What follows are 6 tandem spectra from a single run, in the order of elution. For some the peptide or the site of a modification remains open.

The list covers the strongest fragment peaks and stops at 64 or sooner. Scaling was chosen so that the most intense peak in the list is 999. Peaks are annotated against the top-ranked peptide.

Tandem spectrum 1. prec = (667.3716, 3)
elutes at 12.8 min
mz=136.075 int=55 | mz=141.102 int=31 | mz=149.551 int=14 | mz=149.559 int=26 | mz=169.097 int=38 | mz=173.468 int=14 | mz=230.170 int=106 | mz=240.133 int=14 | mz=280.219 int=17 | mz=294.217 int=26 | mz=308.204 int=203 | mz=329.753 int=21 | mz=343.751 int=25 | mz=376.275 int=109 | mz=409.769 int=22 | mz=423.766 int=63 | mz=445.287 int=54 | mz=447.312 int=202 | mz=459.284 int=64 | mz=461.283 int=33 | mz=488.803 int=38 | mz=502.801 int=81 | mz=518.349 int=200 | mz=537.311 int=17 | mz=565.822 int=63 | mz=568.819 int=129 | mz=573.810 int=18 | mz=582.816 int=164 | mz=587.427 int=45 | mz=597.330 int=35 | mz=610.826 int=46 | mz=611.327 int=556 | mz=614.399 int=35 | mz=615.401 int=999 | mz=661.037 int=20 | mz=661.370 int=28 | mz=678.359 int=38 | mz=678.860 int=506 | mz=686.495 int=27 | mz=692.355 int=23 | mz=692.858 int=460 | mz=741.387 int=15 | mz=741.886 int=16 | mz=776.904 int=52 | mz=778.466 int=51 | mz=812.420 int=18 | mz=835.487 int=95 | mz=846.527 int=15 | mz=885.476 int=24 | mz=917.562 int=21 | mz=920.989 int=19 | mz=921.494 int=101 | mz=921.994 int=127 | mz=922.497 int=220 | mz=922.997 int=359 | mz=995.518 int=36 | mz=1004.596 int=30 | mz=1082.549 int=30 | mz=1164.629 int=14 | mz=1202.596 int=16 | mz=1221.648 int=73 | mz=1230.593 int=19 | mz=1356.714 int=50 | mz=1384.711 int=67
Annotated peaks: 376.28 = y1 +K[TMT6plex], 447.31 = y2 +A, 518.35 = y3 +A, 615.40 = y4 +P, 308.20 = y4++, 778.47 = y5 +Y, 835.49 = y6 +G, 995.52 = y7 +C[Carbamidomethyl], 1082.55 = y8 +S, 587.43 = b1 +[TMT6plex]-K[TMT6plex], 294.22 = b1++, 686.50 = b2 +V, 343.75 = b2++, 846.53 = b3 +C[Carbamidomethyl], 423.77 = b3++, 917.56 = b4 +A, 459.28 = b4++, 1004.60 = b5 +S, 502.80 = b5++, 1164.63 = b6 +C[Carbamidomethyl], 582.82 = b6++, 1221.65 = b7 +G, 611.33 = b7++, 1384.71 = b8 +Y, 692.86 = b8++, 741.39 = b9++ +P, 776.90 = b10++ +A, 812.42 = b11++ +A, 573.81 = b6-H2O++, 1356.71 = a8, 661.04 = p-H2O+++, 661.37 = p-NH3+++, 141.10 = int PA-CO, 169.10 = int PA, 240.13 = int PAA, 136.08 = immonium Y, 230.17 = tag ion, 741.89 = b9++ 13C
Possible peptides:
* [TMT6plex]-K[TMT6plex]VC[Carbamidomethyl]ASC[Carbamidomethyl]GYPAAK[TMT6plex] as its M+1 isotope, almost certain
Matched intensity: 67%
Source protein: Ribosomal protein L37 (CTHT_0011850, G0S101)
Species: Chaetomium thermophilum
Residues whose order the peaks leave open: none

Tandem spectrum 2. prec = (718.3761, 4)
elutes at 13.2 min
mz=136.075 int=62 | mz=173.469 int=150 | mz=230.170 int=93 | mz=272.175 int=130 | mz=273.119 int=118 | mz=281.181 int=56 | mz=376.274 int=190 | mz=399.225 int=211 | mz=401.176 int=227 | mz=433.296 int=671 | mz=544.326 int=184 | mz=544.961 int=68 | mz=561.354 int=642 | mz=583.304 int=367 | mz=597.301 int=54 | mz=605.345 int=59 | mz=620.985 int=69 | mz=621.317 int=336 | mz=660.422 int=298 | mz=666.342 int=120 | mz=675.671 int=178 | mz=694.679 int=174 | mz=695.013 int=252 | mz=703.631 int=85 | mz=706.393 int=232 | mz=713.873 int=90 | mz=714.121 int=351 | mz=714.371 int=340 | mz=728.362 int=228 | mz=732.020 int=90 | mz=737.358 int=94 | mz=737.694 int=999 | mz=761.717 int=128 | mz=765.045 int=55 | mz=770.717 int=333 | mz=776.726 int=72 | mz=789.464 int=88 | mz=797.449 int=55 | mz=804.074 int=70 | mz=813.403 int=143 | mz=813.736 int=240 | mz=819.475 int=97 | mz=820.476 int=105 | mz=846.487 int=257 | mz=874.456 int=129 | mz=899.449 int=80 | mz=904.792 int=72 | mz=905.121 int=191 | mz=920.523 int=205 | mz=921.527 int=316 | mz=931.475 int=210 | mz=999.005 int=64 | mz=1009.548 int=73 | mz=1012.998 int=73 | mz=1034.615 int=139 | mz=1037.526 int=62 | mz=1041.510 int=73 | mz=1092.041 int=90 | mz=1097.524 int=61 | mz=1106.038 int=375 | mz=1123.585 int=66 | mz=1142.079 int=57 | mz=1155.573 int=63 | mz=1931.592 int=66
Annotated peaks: 376.27 = y1 +K[TMT6plex], 433.30 = y2 +G, 561.35 = y3 +Q, 281.18 = y3++, 660.42 = y4 +V, 789.46 = y5 +E, 846.49 = y6 +G, 1009.55 = y7 +Y, 1123.59 = y8 +N, 1037.53 = y14++, 797.45 = b6, 399.23 = b6++, 544.96 = b11+++, 874.46 = b12++ +N[Deamidated], 583.30 = b12+++, 931.48 = b13++ +N, 621.32 = b13+++, 1013.00 = b14++ +Y, 675.67 = b14+++, 1041.51 = b15++ +G, 694.68 = b15+++, 1106.04 = b16++ +E, 737.69 = b16+++, 1155.57 = b17++ +V, 770.72 = b17+++, 813.40 = b18+++ +Q, 544.33 = y3-NH3, 1097.52 = b16-NH3++, 713.87 = p-H2O++++, 714.12 = p-NH3++++, 136.08 = immonium Y, 230.17 = tag ion, 695.01 = b15+++ 13C, 714.37 = p-NH3++++ 13C, 813.74 = b18+++ 13C
Possible peptides:
* [TMT6plex]-AGRPADYK[TMT6plex]GEEN[Deamidated]NYGEVQGK[TMT6plex], highly likely
Matched intensity: 69%
Source protein: Uncharacterized protein (CTHT_0007020, G0RYK5)
Species: Chaetomium thermophilum
Residues whose order the peaks leave open: A1-D6, Y7-E11

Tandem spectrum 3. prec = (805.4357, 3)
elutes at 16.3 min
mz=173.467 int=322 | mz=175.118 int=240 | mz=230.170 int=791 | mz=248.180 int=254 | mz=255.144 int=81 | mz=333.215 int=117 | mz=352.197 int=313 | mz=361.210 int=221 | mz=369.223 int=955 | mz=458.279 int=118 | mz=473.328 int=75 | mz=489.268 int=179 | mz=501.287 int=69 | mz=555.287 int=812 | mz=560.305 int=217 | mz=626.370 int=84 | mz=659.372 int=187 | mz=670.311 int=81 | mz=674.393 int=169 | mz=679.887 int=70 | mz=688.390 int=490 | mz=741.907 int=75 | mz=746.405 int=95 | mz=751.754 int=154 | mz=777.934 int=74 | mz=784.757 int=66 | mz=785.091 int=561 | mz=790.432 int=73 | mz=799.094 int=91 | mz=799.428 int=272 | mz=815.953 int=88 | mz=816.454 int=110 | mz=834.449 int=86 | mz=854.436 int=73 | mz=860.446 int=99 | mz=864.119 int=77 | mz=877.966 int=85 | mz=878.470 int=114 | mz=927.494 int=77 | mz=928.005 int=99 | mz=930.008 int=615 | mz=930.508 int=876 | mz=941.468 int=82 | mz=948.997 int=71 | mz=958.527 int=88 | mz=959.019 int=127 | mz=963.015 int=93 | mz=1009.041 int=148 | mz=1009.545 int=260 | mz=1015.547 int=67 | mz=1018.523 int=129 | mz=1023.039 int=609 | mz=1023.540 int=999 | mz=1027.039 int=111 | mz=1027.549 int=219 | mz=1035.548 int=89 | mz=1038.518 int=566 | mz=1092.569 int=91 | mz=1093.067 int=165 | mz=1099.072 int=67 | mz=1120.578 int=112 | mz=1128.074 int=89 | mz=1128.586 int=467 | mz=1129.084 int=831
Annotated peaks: 175.12 = y1 +R, 369.22 = y3 +PP, 555.29 = y5 +GE, 670.31 = y6 +D, 854.44 = y8 +AL, 941.47 = y9 +S, 1038.52 = y10 +P, 741.91 = y12++ +SK[TMT6plex], 834.45 = y14++ +NA, 877.97 = y15++ +S, 927.49 = y16++ +V, 963.02 = y17++ +A, 1027.04 = y18++ +Q, 361.21 = b1 +[TMT6plex]-M, 489.27 = b2 +Q, 560.31 = b3 +A, 659.37 = b4 +V, 746.41 = b5 +S, 860.45 = b6 +N, 1018.52 = b8 +AS, 688.39 = b9++ +K[TMT6plex], 815.95 = b12++ +PSA, 930.01 = b14++ +LD, 1023.04 = b16++ +GE, 255.14 = y2-NH3, 352.20 = y3-NH3, 333.22 = a1, 799.09 = p-H2O+++, 799.43 = p-NH3+++, 230.17 = tag ion, 816.45 = b12++ 13C, 878.47 = y15++ 13C, 930.51 = b14++ 13C, 1023.54 = b16++ 13C, 1027.55 = y18++ 13C
Possible peptides:
* [TMT6plex]-MQAVSNASK[TMT6plex]PSALDGEPPR as its M+1 isotope, almost certain
Matched intensity: 67%
Source protein: General negative regulator of transcription subunit (CTHT_0046170, G0S9K1)
Species: Chaetomium thermophilum
Residues whose order the peaks leave open: G15-E16

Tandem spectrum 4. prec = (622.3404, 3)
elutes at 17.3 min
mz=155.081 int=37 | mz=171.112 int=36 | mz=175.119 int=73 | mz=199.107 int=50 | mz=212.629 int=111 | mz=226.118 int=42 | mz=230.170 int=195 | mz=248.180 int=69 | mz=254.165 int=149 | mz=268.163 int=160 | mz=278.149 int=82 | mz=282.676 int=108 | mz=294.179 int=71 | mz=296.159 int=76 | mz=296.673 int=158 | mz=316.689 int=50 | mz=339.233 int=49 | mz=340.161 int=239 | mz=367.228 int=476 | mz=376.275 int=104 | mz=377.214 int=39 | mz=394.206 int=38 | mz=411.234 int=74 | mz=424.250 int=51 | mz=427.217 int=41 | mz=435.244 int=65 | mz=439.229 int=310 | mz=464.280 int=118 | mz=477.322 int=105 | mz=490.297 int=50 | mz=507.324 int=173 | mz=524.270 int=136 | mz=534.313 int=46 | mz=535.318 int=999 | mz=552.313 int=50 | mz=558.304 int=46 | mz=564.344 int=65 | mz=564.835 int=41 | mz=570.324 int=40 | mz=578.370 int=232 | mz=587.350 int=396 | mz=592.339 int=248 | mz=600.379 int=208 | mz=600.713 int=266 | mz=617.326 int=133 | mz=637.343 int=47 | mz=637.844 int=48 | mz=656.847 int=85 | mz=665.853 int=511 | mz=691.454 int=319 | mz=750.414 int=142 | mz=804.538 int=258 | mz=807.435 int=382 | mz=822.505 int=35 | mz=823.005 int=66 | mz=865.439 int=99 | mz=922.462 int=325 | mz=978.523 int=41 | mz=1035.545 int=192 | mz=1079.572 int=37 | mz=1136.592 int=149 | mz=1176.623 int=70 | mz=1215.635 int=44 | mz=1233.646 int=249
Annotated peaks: 175.12 = y1 +R, 377.21 = y3 +TT, 490.30 = y4 +L, 587.35 = y5 +P, 294.18 = y5++, 750.41 = y6 +Y, 922.46 = y7 +D[Carbamidomethyl], 1035.55 = y8 +I, 1136.59 = y9 +T, 1233.65 = y10 +P, 617.33 = y10++, 665.85 = y11++ +P, 367.23 = b1 +[TMT6plex]-H, 464.28 = b2 +P, 535.32 = b3 +A, 268.16 = b3++, 316.69 = b4++ +P, 558.30 = b8++, 570.32 = y5-NH3, 1215.64 = y10-H2O, 656.85 = y11-H2O++, 339.23 = a1, 507.32 = a3, 171.11 = int PT-CO, 199.11 = int PT, 278.15 = int PPT-H2O, 296.16 = int PPT, 230.17 = tag ion
Possible peptides:
* [TMT6plex]-HPAPPTID[Carbamidomethyl]YPLTTR, more likely than not

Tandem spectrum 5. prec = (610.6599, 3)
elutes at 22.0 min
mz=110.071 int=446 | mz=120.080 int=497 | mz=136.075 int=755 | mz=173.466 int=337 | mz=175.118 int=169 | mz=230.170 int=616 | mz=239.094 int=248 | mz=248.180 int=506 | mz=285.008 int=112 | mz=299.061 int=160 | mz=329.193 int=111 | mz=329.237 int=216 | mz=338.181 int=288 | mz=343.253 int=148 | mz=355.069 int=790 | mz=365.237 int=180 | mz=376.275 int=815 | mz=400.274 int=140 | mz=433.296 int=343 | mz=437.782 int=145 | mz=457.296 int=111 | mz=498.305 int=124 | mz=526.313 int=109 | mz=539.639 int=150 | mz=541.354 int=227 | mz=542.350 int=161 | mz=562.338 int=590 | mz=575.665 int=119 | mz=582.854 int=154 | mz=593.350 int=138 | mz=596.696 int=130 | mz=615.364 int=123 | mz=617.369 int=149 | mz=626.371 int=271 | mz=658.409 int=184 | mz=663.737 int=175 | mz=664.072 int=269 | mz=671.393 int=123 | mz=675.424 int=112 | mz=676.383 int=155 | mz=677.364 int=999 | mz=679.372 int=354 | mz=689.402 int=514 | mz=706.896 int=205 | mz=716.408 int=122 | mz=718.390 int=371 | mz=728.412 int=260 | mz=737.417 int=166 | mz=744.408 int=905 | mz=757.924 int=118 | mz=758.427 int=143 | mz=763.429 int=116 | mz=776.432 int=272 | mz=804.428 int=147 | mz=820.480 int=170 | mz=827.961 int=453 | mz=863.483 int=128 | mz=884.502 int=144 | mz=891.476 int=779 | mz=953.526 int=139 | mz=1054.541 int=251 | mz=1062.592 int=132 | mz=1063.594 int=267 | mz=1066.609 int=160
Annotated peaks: 376.28 = y1 +K[TMT6plex], 562.34 = y3 +GE, 677.36 = y4 +N[Deamidated], 776.43 = y5 +V, 457.30 = b3 +[TMT6plex]-GAV, 615.36 = b5 +TG, 744.41 = b6 +E, 891.48 = b7 +F, 1054.54 = b8 +Y, 758.43 = y5-H2O, 716.41 = a6, 863.48 = a7, 120.08 = immonium F, 136.08 = immonium Y, 230.17 = tag ion
Possible peptides:
* [TMT6plex]-GAVTGEFYVN[Deamidated]GEK[TMT6plex], highly likely
Matched intensity: 40%
Source protein: Uncharacterized protein (CTHT_0055120, G0SBX3)
Species: Chaetomium thermophilum
Residues whose order the peaks leave open: G1-V3, T4-G5, G11-E12

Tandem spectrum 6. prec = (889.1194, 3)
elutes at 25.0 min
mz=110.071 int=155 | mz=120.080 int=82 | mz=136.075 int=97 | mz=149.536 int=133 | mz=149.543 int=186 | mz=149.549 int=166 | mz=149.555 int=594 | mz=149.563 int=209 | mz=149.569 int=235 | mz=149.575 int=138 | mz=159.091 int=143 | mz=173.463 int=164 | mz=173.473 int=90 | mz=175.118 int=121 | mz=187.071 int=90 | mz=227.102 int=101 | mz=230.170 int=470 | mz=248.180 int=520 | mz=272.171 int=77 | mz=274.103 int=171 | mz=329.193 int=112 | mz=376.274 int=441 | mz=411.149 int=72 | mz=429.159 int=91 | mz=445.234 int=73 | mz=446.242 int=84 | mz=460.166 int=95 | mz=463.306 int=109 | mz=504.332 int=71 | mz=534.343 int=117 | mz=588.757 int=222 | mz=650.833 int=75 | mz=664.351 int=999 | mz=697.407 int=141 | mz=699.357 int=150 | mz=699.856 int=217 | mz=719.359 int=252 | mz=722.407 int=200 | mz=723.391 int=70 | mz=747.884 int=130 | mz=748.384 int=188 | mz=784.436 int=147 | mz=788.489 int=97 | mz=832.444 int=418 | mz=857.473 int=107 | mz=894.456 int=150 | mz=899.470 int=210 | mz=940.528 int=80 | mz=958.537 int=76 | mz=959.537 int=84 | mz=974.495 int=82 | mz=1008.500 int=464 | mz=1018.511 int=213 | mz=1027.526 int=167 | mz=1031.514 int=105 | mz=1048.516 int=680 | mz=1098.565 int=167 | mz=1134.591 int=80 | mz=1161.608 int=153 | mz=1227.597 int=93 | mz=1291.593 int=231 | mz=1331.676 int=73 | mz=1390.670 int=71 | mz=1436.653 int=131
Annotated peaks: 175.12 = y1 +R, 272.17 = y2 +P, 664.35 = y6, 1048.52 = y10, 1161.61 = y11 +I, 719.36 = b4, 832.44 = b5 +L, 1018.51 = b7 +GE, 1291.59 = b10 +SAD, 1390.67 = b11 +V, 1227.60 = b10-CH4SO, 274.10 = int GES, 110.07 = immonium H, 230.17 = tag ion
Possible peptides:
* [TMT6plex]-NM[Oxidation]DLLGESADVIIPTADPGTHPR as its M+1 isotope, highly likely
Matched intensity: 34%
Source protein: U3 small nucleolar RNA-associated protein 15 C-terminal domain-containing protein (CTHT_0063870, G0SEI5)
Species: Chaetomium thermophilum
Residues whose order the peaks leave open: N1-L4, G6-E7, S8-D10, P14-D17, P18-H21

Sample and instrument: Species of origin: Thermochaetoides thermophila. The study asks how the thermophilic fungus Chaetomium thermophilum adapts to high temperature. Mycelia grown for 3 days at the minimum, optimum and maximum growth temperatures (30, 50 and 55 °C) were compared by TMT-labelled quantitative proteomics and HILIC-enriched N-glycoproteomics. Sample conditions: strain: CGMCC 3.17990; material: mycelium; medium: CCM medium; time: 3 days growth; temperature: 30, 50 and 55 °C mixed in one TMT set; fraction: 8. The peptides come from proteins digested with trypsin. The peptide ions were fragmented by HCD; the mass spectrometer was Q Exactive Plus.